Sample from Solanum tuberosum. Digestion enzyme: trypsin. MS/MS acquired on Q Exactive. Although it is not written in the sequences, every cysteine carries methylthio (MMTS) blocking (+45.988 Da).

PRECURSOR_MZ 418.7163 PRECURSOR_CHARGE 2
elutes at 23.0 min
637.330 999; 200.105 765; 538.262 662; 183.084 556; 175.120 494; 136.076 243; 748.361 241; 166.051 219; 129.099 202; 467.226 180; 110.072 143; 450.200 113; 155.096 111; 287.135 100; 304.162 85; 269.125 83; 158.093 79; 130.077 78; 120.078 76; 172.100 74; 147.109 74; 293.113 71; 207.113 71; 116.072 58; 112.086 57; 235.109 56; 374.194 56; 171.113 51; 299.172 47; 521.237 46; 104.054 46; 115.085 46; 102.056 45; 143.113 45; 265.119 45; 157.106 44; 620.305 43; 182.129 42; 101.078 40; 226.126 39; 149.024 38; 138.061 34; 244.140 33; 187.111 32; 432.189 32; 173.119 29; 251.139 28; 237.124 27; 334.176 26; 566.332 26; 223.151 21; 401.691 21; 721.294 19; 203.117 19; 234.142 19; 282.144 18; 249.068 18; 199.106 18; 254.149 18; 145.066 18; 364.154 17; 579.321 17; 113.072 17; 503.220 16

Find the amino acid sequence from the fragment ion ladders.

Precursor: m/z 418.7163; charge: 2+; neutral mass: 835.418 Da.

y series read C-terminus first; origin at water plus a proton (19.018):
y1 175.120: +156.102 = R
y2 304.162: +129.042 = E
y3 467.226: +163.064 = Y
y4 538.262: +71.036 = A
y5 637.330: +99.068 = V
Mass difference, last y ion to MH+: 199.10 = a mass that would fit A + Q

With a proton (1.007) as the starting point, the b ladder from the N-terminus reads:
b2 200.105: +199.098 = a mass that would fit A + Q
b3 299.172: +99.067 = V

The steps fix [199.098 Da]VAYER, where a mass stands for residues that they leave open.

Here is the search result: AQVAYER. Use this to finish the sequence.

AQ accounts for the 199.098 gap (calc. 199.096).
Total: 835.419 Da calculated, 835.418 Da from the precursor.

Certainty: firm
Marked peaks:
102.056  E immonium
112.086  R-NH3 immonium
136.076  Y immonium
158.093  y1-NH3
171.113  VA internal
175.120  y1
200.105  b2
207.113  AY-CO internal
235.109  AY internal
265.119  YE-CO internal
282.144  b3-NH3
287.135  y2-NH3
293.113  YE internal
299.172  b3
304.162  y2
334.176  VAY internal
364.154  AYE internal
374.194  y6-H2O++
450.200  y3-NH3
467.226  y3
521.237  y4-NH3
538.262  y4
620.305  y5-NH3
637.330  y5
748.361  y6-NH3